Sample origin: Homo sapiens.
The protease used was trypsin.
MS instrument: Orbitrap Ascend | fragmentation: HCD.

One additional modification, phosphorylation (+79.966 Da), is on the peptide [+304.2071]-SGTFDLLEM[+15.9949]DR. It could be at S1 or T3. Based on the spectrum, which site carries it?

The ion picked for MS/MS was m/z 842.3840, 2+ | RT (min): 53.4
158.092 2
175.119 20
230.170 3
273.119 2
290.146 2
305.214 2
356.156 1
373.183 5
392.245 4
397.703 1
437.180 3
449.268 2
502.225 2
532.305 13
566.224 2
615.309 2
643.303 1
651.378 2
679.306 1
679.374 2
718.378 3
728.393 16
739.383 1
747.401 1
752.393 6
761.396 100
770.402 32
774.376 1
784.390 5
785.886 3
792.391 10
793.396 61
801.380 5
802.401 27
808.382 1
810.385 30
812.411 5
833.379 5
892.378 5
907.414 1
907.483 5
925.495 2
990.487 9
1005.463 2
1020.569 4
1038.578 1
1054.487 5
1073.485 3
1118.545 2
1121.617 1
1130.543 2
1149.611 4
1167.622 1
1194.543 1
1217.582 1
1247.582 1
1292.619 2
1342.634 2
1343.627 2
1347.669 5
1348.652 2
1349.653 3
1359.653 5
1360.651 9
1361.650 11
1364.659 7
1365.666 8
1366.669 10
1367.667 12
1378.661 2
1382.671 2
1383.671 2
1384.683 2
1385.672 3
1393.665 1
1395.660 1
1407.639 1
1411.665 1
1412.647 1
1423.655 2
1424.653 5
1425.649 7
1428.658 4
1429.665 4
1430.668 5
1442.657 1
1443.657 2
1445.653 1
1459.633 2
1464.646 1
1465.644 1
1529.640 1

It sits on T3: [+304.2071]-SGT[+79.9663]FDLLEM[+15.9949]DR. The fragment evidence, b1 at 392.245 and b2 at 449.268, agrees with T3 but not with S1.

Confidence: 99%
Peak identities: {"y1": 175.119, "y2": 290.146, "y3": 437.180, "y4": 566.224, "y5": 679.306, "y6": 792.391, "y7": 907.414, "y8": 1054.487, "b1": 392.245, "b2": 449.268, "b5": 892.378, "b6": 1005.463, "b7": 1118.545, "b8": 1247.582, "y1-NH3": 158.092, "y2-NH3": 273.119, "y3-CH4SO": 373.183, "y4-CH4SO": 502.225, "y5-CH4SO": 615.309, "y6-CH4SO": 728.393, "y6-H2O": 774.376, "y8-CH4SO": 990.487, "y10-H3PO4": 1194.543, "b3-H3PO4": 532.305, "b4-H3PO4": 679.374, "b6-H3PO4": 907.483, "b7-H3PO4": 1020.569, "b8-H3PO4": 1149.611, "b10-H3PO4": 1411.665, "b10-CH4SO": 1445.653, "p-H3PO4^2": 793.396, "p-CH4SO^2": 810.385, "p-H2O^2": 833.379, "tag ion": 305.214}